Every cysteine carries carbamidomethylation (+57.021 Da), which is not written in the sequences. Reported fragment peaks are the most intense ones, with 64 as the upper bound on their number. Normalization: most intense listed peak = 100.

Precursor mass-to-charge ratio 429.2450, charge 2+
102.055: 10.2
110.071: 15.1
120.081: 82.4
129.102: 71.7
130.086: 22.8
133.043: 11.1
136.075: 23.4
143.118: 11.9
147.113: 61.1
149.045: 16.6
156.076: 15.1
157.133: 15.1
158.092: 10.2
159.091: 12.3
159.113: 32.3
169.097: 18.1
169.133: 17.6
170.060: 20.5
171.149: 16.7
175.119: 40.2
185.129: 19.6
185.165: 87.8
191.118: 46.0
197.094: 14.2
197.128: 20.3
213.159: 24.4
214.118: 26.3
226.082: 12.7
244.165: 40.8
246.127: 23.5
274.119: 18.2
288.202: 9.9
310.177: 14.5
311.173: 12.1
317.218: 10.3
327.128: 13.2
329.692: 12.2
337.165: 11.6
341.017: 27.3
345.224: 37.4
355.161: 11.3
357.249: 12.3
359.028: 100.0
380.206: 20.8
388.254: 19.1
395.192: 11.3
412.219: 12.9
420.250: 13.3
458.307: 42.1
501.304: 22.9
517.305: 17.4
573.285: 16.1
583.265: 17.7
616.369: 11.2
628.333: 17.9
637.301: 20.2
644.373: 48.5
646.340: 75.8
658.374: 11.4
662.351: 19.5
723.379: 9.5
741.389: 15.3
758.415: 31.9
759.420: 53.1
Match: VNGEIGLR
Certainty: high
Formula: C36H64N12O12 | Calculated monoisotopic mass: 856.4767 Da | Share of listed intensity explained: 17% | Bond coverage: 6 of 7 | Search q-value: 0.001 | Neutral mass: 856.475 Da | Residues the ladder does not order: G3-E4
Peak labels:
- 102.055: Imm-E
- 158.092: y1-NH3+
- 175.119: y1+
- 197.094: b2-NH3+
- 214.118: b2+
- 288.202: y2+
- 345.224: y3+
- 458.307: y4+
- 644.373: y6+
- 741.389: y7-NH3+
- 758.415: y7+

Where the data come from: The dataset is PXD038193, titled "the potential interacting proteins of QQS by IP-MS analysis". This one is from Arabidopsis thaliana. The proteins underwent trypsin digestion. Mass spectrometer: LTQ. Fragmentation method: HCD.